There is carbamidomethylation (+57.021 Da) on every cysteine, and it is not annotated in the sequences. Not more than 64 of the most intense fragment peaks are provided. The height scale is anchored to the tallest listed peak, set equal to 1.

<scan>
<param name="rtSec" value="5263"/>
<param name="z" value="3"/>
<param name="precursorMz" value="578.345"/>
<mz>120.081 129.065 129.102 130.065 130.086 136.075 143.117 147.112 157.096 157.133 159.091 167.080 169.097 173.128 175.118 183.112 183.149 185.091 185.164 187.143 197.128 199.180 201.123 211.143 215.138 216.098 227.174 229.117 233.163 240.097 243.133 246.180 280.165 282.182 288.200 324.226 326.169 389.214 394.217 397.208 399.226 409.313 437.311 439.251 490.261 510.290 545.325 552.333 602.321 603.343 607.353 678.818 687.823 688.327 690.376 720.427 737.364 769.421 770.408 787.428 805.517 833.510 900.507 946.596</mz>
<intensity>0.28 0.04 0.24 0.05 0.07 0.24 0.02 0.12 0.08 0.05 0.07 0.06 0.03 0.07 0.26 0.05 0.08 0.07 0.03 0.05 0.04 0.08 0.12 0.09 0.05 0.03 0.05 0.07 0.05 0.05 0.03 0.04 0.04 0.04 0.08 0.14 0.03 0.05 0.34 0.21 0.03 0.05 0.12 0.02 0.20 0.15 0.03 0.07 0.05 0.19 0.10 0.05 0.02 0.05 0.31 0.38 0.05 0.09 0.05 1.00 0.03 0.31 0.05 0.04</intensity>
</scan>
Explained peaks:
mz,ion
157.096,int. PS-CO
167.080,int. PS-H2O
169.097,int. PA
173.128,int. SL-CO
175.118,y1
183.112,int. SL-H2O
183.149,a2
185.091,int. PS
187.143,int. LT-CO
197.128,int. LT-H2O
199.180,int. LL-CO
201.123,int. SL
211.143,b2
215.138,int. LT
227.174,int. LL
229.117,int. LD
282.182,b3
324.226,int. PLL
326.169,int. LDP
389.214,y3
394.217,y7^2+
397.208,int. PALD
437.311,int. PLLL
439.251,int. LDPL
490.261,y4
510.290,b5
603.343,y5
690.376,y6
720.427,b7
769.421,y7-H2O
770.408,y7-NH3
787.428,y7
805.517,a8
833.510,b8
900.507,y8
946.596,b9
Top hit: LPALDPLLLPSLTVDR
Reliability: 99%
Mods: none
Elemental formula: C80H137N19O23
Protein: Circadian clock-controlled protein (100114918, A0A7M7G8G3)

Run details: The sample analysed here came from Nasonia vitripennis. Proteolysis was carried out with trypsin. The peptides were measured on Q Exactive HF.